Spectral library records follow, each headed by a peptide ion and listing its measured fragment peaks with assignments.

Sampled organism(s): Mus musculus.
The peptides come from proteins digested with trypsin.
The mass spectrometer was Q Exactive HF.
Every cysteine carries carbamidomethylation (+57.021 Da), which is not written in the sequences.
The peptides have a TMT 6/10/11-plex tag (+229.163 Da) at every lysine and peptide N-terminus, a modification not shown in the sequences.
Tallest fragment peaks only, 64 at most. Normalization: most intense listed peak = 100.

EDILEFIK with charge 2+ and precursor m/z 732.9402
102.0557, 4 imm E
110.0718, 7
120.0812, 11 imm F
136.0761, 3
158.0930, 2
173.1501, 6
175.1194, 18
176.1600, 7
186.1534, 5
188.1603, 7
201.1239, 5 internal DI-CO
229.1187, 4 internal DI
229.1671, 2
230.1707, 100 whole tag
243.1345, 5 internal LE
257.1612, 4
315.2599, 8
330.1673, 2
331.2187, 10 a1
343.2548, 7
356.2190, 2 internal ILE
359.2136, 16 b1
376.2764, 46 y1
387.2728, 9
390.2028, 5 internal LEF
402.2561, 7
473.2406, 4
474.2410, 90 b2
475.3451, 4
489.3612, 15 y2
544.3321, 3
547.3453, 2
559.3317, 8 a3
587.3254, 30 b3
631.3628, 2
636.4299, 19 y3
646.3444, 6
646.4098, 2
649.8506, 4
672.4139, 5 a4
688.3752, 2
700.4096, 26 b4
747.4614, 6 y4-H2O
765.4738, 11 y4
787.4450, 2
801.4581, 10 a5
828.4540, 2
829.4528, 48 b5
878.5573, 10 y5
948.5253, 6 a6
957.5444, 4
976.5212, 19 b6
991.6429, 7 y6
1077.6230, 5
1089.6052, 5 b7
1106.6616, 4 y7
1121.6425, 6
1235.7209, 2
1289.7330, 3
1305.7614, 5
1306.7579, 7
1307.7550, 13
1309.7664, 8
1310.7502, 5
Posterior probability: 99%

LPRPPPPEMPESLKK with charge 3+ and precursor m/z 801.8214
110.0719, 7
136.0760, 3
155.1263, 3
156.1230, 3
173.1501, 7
175.1566, 3
176.1600, 7
186.1533, 5
188.1600, 8
195.1129, 4 internal PP
212.1399, 3
229.1672, 3
230.1706, 100 whole tag
237.1348, 5
248.1809, 3
254.1616, 7 internal PR
301.2444, 6
315.2600, 15 a1
329.2391, 4
338.7220, 5 b4-NH3^2+
343.2545, 27 b1
376.2763, 24 y1
393.2339, 4
444.2856, 4 b6^2+
464.2708, 3
467.3291, 7 y4^2+
543.3383, 9
554.3876, 6
557.3358, 9 b8^2+
568.4131, 4 a3
576.4034, 3
579.3806, 10 b3-NH3
580.3789, 15 y6^2+
596.4097, 11 b3
622.8543, 3 b9^2+
636.3582, 3
645.8972, 3 y7^2+
716.4108, 3
733.5366, 5 y2
738.4254, 4
749.4410, 3
750.4373, 4 y9-NH3^2+
758.9440, 4 y9^2+
796.1437, 3 p-NH3^3+
807.4736, 8 y10^2+
846.6221, 3 y3
855.9975, 3 y11^2+
904.5276, 3 y12^2+
933.6528, 5 y4
1001.6213, 3
1002.6186, 4
1004.6270, 3
1024.0908, 3
1085.6698, 3 a8
1113.6655, 10 b8
1115.1525, 3
1123.1638, 4
1123.6646, 14
1159.7466, 10 y6
1216.7073, 4 a9
1244.7026, 3 b9
1459.8141, 2
1613.9336, 3 y10
2089.1763, 3
Posterior probability: 99%

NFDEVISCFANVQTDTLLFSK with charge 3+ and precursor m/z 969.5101
120.0812, 48 imm F
133.0433, 9 imm C(cam)
136.0758, 5
143.1181, 6
176.1596, 5
183.1494, 6
186.0874, 6 internal AN
186.1240, 6
213.0872, 5
214.1561, 4
217.0825, 5 internal TD
219.1134, 4 internal FA
230.1707, 70 whole tag
242.1502, 10
248.0701, 9 internal SC
252.1345, 4
280.1118, 6
300.1194, 5
304.1292, 5
315.2599, 11
333.1559, 6 internal FAN
343.2546, 26
344.2141, 8 b1
376.2764, 51 y1
379.1429, 5 internal CFA
395.1394, 5 internal SCF
405.2143, 4
417.7142, 10
433.2979, 5
456.3392, 20
463.3094, 49 y2
474.2563, 12 b2-NH3
491.2828, 7 b2
517.7745, 5
569.4242, 8
606.3101, 34 b3
610.3776, 57 y3
684.4510, 92
707.3577, 9 a4
723.4610, 37 y4
735.3528, 73 b4
806.4260, 12 a5
813.8984, 4
834.4215, 100 b5
836.5469, 10 y5
842.5368, 13
870.5311, 10
896.5084, 8
908.5446, 6
919.5054, 5 a6
937.5958, 9 y6
947.5057, 41 b6
1016.5262, 15 b7-H2O
1034.5367, 13 b7
1052.6229, 6 y7
1085.5433, 5
1103.5477, 8
1153.6682, 8 y8
1166.5720, 5 a8
1176.5588, 5 b8-H2O
1194.5692, 8 b8
1281.7280, 6 y9
1341.6378, 4 b9
1412.6724, 4 b10
Posterior probability: 99%

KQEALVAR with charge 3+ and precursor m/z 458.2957
102.0554, 9 imm E
110.0719, 43
112.0875, 13 imm R-NH3
114.0668, 10
115.0872, 13
116.0712, 18
143.1177, 10
158.0927, 34 y1-NH3
173.1494, 7
175.1193, 100 y1
176.1596, 8
186.1529, 11
188.1597, 7
209.1405, 22
229.1300, 17 y2-NH3
230.1705, 91 whole tag
237.1344, 7
246.1565, 12 y2
247.1959, 8
273.2120, 7
280.2205, 23
294.2175, 12 b1^2+
328.1966, 7 y3-NH3
329.1453, 8 internal QEA
344.2496, 10
345.1968, 54
345.2237, 11 y3
358.2470, 17 b2^2+
376.2751, 7
408.7714, 31
415.2912, 12
422.2683, 12
422.7690, 82 b3^2+
430.2830, 11
432.3119, 6
433.2997, 6
444.2901, 36
500.8326, 34
514.3284, 8
514.8301, 51 b5^2+
529.3461, 33 y5
550.3655, 7
564.3619, 7 b6^2+
572.3574, 11
599.3605, 6
600.8682, 6
607.8753, 23
608.3755, 55
609.8808, 40
658.3906, 13 y6
679.4318, 6
687.4022, 7
759.4405, 7
769.4188, 6 y7-NH3
786.4489, 18 y7
844.5291, 6 b3
871.5182, 8
1040.5844, 6
1041.5951, 9
1045.6045, 9
1056.6211, 23
1058.6161, 32
1062.6390, 25
1064.6333, 21
Posterior probability: 99%

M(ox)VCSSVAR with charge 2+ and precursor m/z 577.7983
110.0719, 16
112.0875, 11 imm R-NH3
114.0667, 8
115.0872, 7
116.0711, 9
120.0812, 7
133.0434, 5 imm C(cam)
158.0928, 20 y1-NH3
173.1498, 5
175.1192, 74 y1
176.1604, 4
186.1534, 6
188.1600, 7
203.1835, 4
229.1299, 13 y2-NH3
230.1706, 71 whole tag
260.1065, 5
273.2131, 8
285.2127, 8
301.2440, 4
313.2077, 14
358.2657, 45
362.6956, 6
376.2758, 8
377.2062, 5 b1
412.2768, 10 b2-CH4SO
416.1595, 5
429.3024, 4
432.2578, 6 y4
433.2975, 4
458.2829, 5
482.2485, 4
487.2867, 22
503.2736, 4
519.2894, 10 y5
524.7762, 11
536.7921, 5
545.7985, 100 p-CH4SO^2+
559.3373, 4
570.2875, 5
572.3077, 11 b3-CH4SO
573.3001, 30
587.3250, 10
588.3124, 6
641.3307, 5
648.2782, 17
659.3403, 15 b4-CH4SO
679.3201, 12 y6
718.3777, 9
728.3611, 15
746.3717, 37 b5-CH4SO
778.3900, 19 y7
817.4462, 10
827.4335, 5
845.4409, 14 b6-CH4SO
861.4265, 17
915.4417, 5
916.4600, 7
918.4484, 5
932.4619, 19
933.4627, 48
935.4730, 32
936.4717, 35
996.5938, 6
Posterior probability: 99%

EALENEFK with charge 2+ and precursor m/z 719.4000
100.0974, 2
100.1037, 2
102.0557, 2 imm E
110.0719, 3
120.0813, 3 imm F
157.1332, 2
158.1366, 2
173.1499, 7
175.1565, 2
176.1598, 7
181.0974, 2
186.1530, 7
188.1599, 9
214.1263, 3
214.1401, 1
226.0825, 5 internal EN-H2O
229.1675, 4
230.1705, 100 whole tag
244.0931, 3 internal EN
248.1814, 2
331.2181, 27 a1
359.2132, 48 b1
366.2169, 2
369.2256, 2
376.2762, 27 y1
402.2556, 14 a2
430.2505, 46 b2
433.2982, 5
473.3295, 4
515.3409, 9 a3
523.3449, 24 y2
543.3351, 23 b3
605.3373, 2
606.3367, 4
634.3775, 3 y3-H2O
644.3823, 8 a4
652.3875, 8 y3
661.4083, 2
672.3781, 22 b4
689.4050, 2
691.4248, 5
710.8913, 3 p-NH3^2+
732.4460, 2
749.4043, 2 y4-NH3
758.4263, 4 a5
766.4315, 12 y4
786.4217, 17 b5
877.4643, 3 y5-H2O
878.4539, 2 y5-NH3
887.4698, 9 a6
895.4719, 9 y5
915.4636, 14 b6
1008.5574, 6 y6
1034.5354, 3 a7
1062.5303, 5 b7
1079.5959, 6 y7
1080.5675, 3
1208.6355, 4
1262.6498, 3
1265.6594, 3
1279.6757, 6
1280.6738, 13
1282.6871, 8
1283.6820, 10
Posterior probability: 90%